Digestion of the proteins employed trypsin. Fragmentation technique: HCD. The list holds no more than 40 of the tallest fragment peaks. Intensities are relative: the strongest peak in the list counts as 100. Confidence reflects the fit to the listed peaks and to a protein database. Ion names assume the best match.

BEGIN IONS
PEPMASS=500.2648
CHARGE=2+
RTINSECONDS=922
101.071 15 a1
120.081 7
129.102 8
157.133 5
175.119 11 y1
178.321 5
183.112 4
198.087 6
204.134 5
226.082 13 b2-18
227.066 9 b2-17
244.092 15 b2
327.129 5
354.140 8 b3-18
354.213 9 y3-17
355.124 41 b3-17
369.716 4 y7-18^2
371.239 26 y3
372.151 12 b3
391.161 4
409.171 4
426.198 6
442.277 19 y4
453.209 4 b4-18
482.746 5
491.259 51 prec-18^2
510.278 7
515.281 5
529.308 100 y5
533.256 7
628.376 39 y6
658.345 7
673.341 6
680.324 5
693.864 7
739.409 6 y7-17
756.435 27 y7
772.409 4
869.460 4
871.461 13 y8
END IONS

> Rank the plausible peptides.
1. QDQVSAPVR [0.99]
Probably mixed in: MPVYPTHR, 2+, precursor 500.76. Ions: y4 510.278, y5 673.341, y6 772.409, y7 869.460